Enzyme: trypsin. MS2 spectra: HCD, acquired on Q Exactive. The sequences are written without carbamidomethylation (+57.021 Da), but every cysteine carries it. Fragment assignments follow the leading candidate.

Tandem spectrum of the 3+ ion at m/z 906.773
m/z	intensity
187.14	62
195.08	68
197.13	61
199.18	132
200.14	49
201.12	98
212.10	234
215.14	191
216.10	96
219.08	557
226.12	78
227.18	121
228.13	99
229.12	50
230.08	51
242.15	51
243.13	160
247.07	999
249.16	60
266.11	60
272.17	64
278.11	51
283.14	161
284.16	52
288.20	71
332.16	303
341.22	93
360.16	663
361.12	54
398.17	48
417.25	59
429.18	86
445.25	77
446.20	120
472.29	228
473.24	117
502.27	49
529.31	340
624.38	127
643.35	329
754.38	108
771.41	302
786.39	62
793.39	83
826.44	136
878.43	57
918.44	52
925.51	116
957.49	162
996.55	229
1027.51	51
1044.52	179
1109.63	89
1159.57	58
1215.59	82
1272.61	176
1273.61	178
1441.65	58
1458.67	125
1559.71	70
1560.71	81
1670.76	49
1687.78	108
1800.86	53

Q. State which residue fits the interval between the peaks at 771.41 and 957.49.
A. The two peaks differ by 186.08; this matches tryptophan (W), residue mass 186.08.

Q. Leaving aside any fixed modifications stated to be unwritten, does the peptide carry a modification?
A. No modification to report.

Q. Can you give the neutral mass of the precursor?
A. The m/z less the proton mass (1.00728), all multiplied by 3, is 2717.297 Da.

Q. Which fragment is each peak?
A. b2 at 247.07, b3 at 360.16, a2 at 219.08, y5 at 529.31, y6 at 643.35, a3 at 332.16, y7 at 771.41, internal NP at 212.10, y4 at 472.29, y9 at 1044.52, y12+i at 1273.61, y12 at 1272.61, y8 at 957.49, internal NPA at 283.14, internal LI-CO at 199.18, y14 at 1458.67, internal LI at 227.18, internal NPAY at 446.20, b4 at 473.24, y7-NH3 at 754.38, y17 at 1687.78, y4-NH3(2+) at 228.13, internal SL at 201.12, internal LIN at 341.22, y11 at 1215.59, y15+i at 1560.71, a4 at 445.25, y2 at 288.20, y15 at 1559.71, y14-NH3 at 1441.65, y18 at 1800.86, b8 at 918.44, internal LGA at 242.15, internal PAYLG at 502.27, y17-NH3 at 1670.76

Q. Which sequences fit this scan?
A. DMLINPAYLGATGEGGNSWQNGPSLR (near certain, 99%)

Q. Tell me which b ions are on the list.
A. b2, b3, b4 and b8.

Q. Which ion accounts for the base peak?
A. The peak at m/z 247.07 comes from b2, that is, the first 2 residues (DM), charge 1+.

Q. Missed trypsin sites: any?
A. The peptide contains none.